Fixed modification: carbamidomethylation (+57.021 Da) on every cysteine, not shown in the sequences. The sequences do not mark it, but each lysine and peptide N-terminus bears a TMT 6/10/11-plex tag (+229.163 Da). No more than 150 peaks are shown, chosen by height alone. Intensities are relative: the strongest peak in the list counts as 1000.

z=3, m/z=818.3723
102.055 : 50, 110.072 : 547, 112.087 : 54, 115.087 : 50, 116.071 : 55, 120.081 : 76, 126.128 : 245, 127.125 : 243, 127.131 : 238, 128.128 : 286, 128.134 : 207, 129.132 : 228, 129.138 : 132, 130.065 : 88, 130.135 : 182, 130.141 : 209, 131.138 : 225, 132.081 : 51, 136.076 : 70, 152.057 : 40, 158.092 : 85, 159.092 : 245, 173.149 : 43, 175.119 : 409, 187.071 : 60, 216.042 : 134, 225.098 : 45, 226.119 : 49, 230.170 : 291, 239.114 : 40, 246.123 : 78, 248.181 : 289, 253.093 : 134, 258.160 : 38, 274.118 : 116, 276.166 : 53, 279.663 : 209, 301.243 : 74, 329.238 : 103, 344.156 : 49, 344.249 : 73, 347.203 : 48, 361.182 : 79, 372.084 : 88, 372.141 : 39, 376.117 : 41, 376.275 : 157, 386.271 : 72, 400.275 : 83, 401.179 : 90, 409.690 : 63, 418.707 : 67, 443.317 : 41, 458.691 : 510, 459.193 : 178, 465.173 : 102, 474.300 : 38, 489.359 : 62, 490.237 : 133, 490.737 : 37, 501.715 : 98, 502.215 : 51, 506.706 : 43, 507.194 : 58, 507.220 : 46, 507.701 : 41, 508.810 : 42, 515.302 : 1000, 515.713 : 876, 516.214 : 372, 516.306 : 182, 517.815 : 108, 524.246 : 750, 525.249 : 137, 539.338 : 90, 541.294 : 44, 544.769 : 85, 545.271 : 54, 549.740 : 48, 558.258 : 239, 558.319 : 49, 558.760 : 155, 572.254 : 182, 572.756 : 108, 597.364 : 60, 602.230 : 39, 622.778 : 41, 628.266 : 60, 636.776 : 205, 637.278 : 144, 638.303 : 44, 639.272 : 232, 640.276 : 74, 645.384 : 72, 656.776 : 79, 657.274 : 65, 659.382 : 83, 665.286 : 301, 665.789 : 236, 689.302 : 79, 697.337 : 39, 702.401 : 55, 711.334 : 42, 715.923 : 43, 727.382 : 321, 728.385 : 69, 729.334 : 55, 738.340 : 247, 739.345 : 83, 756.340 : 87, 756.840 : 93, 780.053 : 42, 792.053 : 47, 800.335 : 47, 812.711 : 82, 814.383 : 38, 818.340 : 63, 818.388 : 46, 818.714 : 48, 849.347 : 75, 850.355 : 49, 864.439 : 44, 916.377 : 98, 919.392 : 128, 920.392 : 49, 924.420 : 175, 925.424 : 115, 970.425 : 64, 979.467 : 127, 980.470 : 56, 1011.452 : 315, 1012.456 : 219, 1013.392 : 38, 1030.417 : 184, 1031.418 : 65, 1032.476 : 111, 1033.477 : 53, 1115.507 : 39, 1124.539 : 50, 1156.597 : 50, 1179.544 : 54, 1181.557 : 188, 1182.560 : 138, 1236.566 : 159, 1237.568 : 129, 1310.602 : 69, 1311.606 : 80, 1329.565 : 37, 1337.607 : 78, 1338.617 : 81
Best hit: RGDY(+79.97)DNLEGLSWVDYGER (confidence 99%)
Calculated mass: 2452.0899 Da
Explained intensity: 59%
Bonds covered: 15 of 17
Protein match: Solute carrier family 12 member 4 (SLC12A4, Q9UP95)
Organism: Homo sapiens
Precursor neutral mass: 2452.095 Da
Stretches of unproven order: G2-D3, G16-E17
Peak labels: imm E (102.055) | imm R-NH3 (112.087) | reporter (126.128) | reporter (127.125) | reporter (127.131) | reporter (128.128) | reporter (128.134) | reporter (129.132) | reporter (129.138) | reporter (130.135) | reporter (130.141) | reporter (131.138) | imm Y (136.076) | y1-NH3 (158.092) | imm W (159.092) | y1 (175.119) | internal-EG (187.071) | imm Y(ph) (216.042) | cleaved tag (230.170) | internal-SW-CO (246.123) | internal-SW (274.118) | b3^2 (279.663) | y3-NH3 (344.156) | y3 (361.182) | b1 (386.271) | b4^2 (401.179) | b5^2 (458.691) | b5^2+i (459.193) | b6-H2O^2 (506.706) | b6-NH3^2 (507.194) | y4-NH3 (507.220) | b6-NH3^2+i (507.701) | b6^2 (515.713) | b6^2+i (516.214) | y4 (524.246) | y4+i (525.249) | b3-NH3 (541.294) | b3 (558.319) | b7^2 (572.254) | b7^2+i (572.756) | b8-NH3^2 (628.266) | b8^2 (636.776) | b8^2+i (637.278) | y5 (639.272) | y5+i (640.276) | b9-NH3^2 (656.776) | b9-NH3^2+i (657.274) | b9^2 (665.286) | b9^2+i (665.789) | y6 (738.340) | y6+i (739.345) | b11-H2O^2 (756.340) | b11-H2O^2+i (756.840) | b5 (916.377) | y7 (924.420) | y7+i (925.424) | y8 (1011.452) | y8+i (1012.456) | b6-NH3 (1013.392) | b6 (1030.417) | b6+i (1031.418) | y9 (1124.539) | y10 (1181.557) | y10+i (1182.560) | y11 (1310.602) | y11+i (1311.606) | b9 (1329.565)

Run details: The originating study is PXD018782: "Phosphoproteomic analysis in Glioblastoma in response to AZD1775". This sample is of Homo sapiens origin. Digestion was done with trypsin. Ions fragmented via HCD.